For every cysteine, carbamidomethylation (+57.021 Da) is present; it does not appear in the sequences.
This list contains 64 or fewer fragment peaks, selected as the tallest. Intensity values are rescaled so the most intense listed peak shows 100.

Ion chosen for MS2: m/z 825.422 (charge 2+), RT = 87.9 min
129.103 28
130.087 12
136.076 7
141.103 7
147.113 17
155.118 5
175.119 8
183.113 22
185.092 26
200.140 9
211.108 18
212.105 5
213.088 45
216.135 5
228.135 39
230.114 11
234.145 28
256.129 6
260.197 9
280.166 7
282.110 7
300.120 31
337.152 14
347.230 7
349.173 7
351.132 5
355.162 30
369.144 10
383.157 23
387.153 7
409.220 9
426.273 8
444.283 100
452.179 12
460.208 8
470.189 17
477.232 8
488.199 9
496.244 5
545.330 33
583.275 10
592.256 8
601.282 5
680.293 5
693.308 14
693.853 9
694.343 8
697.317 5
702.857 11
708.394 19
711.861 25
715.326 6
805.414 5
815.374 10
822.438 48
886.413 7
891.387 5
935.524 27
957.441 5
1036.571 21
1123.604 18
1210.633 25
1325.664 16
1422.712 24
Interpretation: INPDSSTINYTPSLK
Certainty: 99%
Formula: C72H116N18O26
Calculated monoisotopic mass: 1648.8308 Da
Backbone bonds with an ion: 13 of 14
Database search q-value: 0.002
Precursor neutral mass: 1648.829 Da
Specificity: one end was not made by the enzyme
Identified fragments:
147.113 y1
260.197 y2
347.230 y3
444.283 y4
545.330 y5
708.394 y6
822.438 y7
935.524 y8
1036.571 y9
1123.604 y10
1210.633 y11
1325.664 y12
1422.712 y13
711.861 y13^2+
228.135 b2
715.326 b7
129.103 y1-H2O
130.087 y1-NH3
426.273 y4-H2O
805.414 y7-NH3
702.857 y13-H2O^2+
211.108 b2-NH3
697.317 b7-H2O
200.140 a2
185.092 internal PS
212.105 internal NP
213.088 internal PD
282.110 internal PDS-H2O
300.120 internal PDS
387.153 internal PDSS
488.199 internal PDSST
601.282 internal PDSSTI
136.076 Y immonium

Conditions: The protease here was trypsin. The instrument was Q Exactive HF, and the fragmentation method was HCD.